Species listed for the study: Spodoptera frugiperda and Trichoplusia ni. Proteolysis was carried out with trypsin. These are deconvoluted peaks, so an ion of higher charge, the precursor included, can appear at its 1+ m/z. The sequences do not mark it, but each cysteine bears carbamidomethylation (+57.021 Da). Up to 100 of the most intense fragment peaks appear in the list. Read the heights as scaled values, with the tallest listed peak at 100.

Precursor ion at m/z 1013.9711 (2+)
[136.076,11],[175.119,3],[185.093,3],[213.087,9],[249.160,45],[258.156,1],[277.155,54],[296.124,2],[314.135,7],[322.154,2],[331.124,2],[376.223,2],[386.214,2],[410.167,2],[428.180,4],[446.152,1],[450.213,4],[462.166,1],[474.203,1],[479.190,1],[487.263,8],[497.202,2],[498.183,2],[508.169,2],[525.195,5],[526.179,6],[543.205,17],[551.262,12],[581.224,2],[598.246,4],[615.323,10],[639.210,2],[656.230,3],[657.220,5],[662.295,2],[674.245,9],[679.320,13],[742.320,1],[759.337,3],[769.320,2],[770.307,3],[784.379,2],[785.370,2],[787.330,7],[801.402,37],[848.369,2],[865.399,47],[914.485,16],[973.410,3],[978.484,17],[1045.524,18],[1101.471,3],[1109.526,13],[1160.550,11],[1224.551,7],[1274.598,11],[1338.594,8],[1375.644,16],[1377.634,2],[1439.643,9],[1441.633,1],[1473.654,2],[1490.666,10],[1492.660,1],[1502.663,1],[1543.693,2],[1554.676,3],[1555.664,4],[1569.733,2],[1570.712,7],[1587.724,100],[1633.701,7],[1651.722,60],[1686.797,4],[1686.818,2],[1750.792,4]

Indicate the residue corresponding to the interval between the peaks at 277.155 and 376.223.
The peaks are 99.068 apart, matching valine (V) with residue mass 99.068.

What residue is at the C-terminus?
Arginine (R)

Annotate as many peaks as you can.
175.12 is y1 | 322.15 is y2 | 450.21 is y3 | 551.26 is y4 | 679.32 is y5 | 865.40 is y6 | 978.48 is y7 | 1109.53 is y8 | 1224.55 is y9 | 1338.59 is y10 | 1439.64 is y11 | 1554.68 is y12 | 1651.72 is y13 | 1750.79 is y14 | 277.16 is b2 | 376.22 is b3 | 258.16 is y2-CH4SO | 386.21 is y3-CH4SO | 487.26 is y4-CH4SO | 615.32 is y5-CH4SO | 662.30 is y5-NH3 | 801.40 is y6-CH4SO | 848.37 is y6-NH3 | 914.49 is y7-CH4SO | 1045.52 is y8-CH4SO | 1160.55 is y9-CH4SO | 1274.60 is y10-CH4SO | 1375.64 is y11-CH4SO | 1490.67 is y12-CH4SO | 769.32 is y12-NH3++ | 1587.72 is y13-CH4SO | 1633.70 is y13-H2O | 1686.80 is y14-CH4SO | 249.16 is a2 | 185.09 is internal PD-CO | 213.09 is internal PD | 296.12 is internal PDT-H2O | 314.14 is internal PDT | 331.12 is internal DTN | 428.18 is internal PDTN | 446.15 is internal DTND | 462.17 is internal TNDM | 474.20 is internal NDMI | 543.21 is internal PDTND | 674.25 is internal PDTNDM | 136.08 is immonium Y

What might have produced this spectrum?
{"YLVPDTNDMIWQTQM[+15.9949]R": 0.99}

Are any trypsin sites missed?
There are none.

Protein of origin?
KH domain-containing, RNA-binding, signal transduction-associated protein 2 isoform X1 (LOC118277122, A0A9R0DFV0, Spodoptera frugiperda), residues 198 to 213; number of other genes with the same peptide: 1.

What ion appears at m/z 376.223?
m/z: 376.223 | Ion: b3 | Description: the first 3 residues (YLV), charge 1+

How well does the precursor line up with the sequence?
The error is -0.6 ppm relative to the theoretical m/z of 1013.9717.